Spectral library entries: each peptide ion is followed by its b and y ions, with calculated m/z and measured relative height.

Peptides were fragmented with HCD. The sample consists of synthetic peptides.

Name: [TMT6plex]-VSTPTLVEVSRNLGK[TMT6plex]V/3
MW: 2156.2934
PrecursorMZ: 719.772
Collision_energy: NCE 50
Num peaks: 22
329.239 100 b1
416.271 85 b2
458.301 2 y6²⁺
475.344 14 y2
501.816 5 y7²⁺
517.318 89 b3
532.366 43 y3
551.351 4 y8²⁺
645.450 11 y4
715.419 59 b5
721.948 2 y11²⁺
759.493 11 y5
828.503 28 b6
915.594 2 y6
927.571 9 b7
1002.626 3 y7
1056.614 7 b8
1101.694 3 y8
1230.737 5 y9
1329.805 3 y10
1543.937 2 y12
1640.990 3 y13

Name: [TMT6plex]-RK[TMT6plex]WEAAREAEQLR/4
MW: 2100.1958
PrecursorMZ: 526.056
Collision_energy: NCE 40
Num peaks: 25
175.119 100 y1
288.203 12 y2
353.555 9 b4³⁺
372.268 4 b2²⁺
377.234 4 b5³⁺
386.271 7 b1
416.262 33 y3
451.246 2 y7²⁺
452.947 11 b7³⁺
486.765 14 y8²⁺
495.961 7 b8³⁺
519.640 5 b9³⁺
529.829 15 b4²⁺
545.304 29 y4
562.654 37 b10³⁺
565.348 3 b5²⁺
572.651 18 y12³⁺
586.805 7 y10²⁺
600.866 13 b6²⁺
605.341 33 b11³⁺
616.341 38 y5
643.035 82 b12³⁺
679.844 12 y11²⁺
745.384 24 y6
843.478 6 b10²⁺

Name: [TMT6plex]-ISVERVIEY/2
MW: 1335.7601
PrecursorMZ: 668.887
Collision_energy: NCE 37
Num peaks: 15
182.081 16 y1
311.124 5 y2
343.254 38 b1
407.753 61 b5²⁺
430.286 20 b2
457.287 13 b6²⁺
513.829 28 b7²⁺
529.355 54 b3
578.350 43 b8²⁺
658.397 41 b4
679.377 34 y5
808.420 7 y6
814.498 5 b5
907.488 12 y7
994.520 100 y8

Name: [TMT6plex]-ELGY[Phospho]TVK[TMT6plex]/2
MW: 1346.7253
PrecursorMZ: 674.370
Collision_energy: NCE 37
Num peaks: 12
359.213 100 b1
376.276 99 y1
472.297 40 b2
475.344 23 y2
529.318 19 b3
576.392 26 y3
772.348 23 b4
819.422 12 y4
873.396 19 b5
876.443 41 y5
972.464 22 b6
989.527 39 y6